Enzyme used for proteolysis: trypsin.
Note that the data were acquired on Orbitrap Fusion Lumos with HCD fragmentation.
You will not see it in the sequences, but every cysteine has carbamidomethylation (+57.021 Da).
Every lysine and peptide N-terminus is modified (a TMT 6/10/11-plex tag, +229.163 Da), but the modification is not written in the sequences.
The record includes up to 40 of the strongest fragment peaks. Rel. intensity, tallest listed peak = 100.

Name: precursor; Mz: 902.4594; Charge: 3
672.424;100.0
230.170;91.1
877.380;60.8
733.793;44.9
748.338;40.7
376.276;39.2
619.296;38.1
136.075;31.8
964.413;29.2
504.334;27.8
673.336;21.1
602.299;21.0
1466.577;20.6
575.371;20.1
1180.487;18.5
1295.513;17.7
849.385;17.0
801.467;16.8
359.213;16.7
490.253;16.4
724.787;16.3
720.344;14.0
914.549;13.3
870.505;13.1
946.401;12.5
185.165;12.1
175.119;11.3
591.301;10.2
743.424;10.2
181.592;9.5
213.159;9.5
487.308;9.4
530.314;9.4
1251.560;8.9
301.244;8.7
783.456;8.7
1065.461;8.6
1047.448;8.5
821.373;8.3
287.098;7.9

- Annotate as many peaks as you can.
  {"y1 +K": 376.276, "y2 +Q": 504.334, "y3 +A": 575.371, "y4 +P": 672.424, "y5 +E": 801.467, "y6 +L": 914.549, "b1 +E": 359.213, "b2 +M": 490.253, "b3 +E": 619.296, "b4 +E": 748.338, "b5 +E": 877.380, "b6 +S": 964.413, "b7 +T": 1065.461, "b8 +D": 1180.487, "b9 +D": 1295.513, "b11 +NG": 1466.577, "y2-NH3": 487.308, "y5-H2O": 783.456, "b6-H2O": 946.401, "b7-H2O": 1047.448, "a3": 591.301, "a4": 720.344, "a5": 849.385, "int(LV-CO)": 185.165, "int(LV)": 213.159, "int(DNG)": 287.098, "cleaved tag": 230.170}

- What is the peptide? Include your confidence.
  #1 EMEEESTDDNGILVLEPAQK [secure]

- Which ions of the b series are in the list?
  b1, b2, b3, b4, b5, b6, b7, b8, b9 and b11.

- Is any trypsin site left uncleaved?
  Missed cleavages: none.

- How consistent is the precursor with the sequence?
  Error in ppm: +1.7 (calculated m/z 902.4579).

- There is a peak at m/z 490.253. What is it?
  What appears at m/z 490.253 is b2, namely the first 2 residues (EM), charge 1+.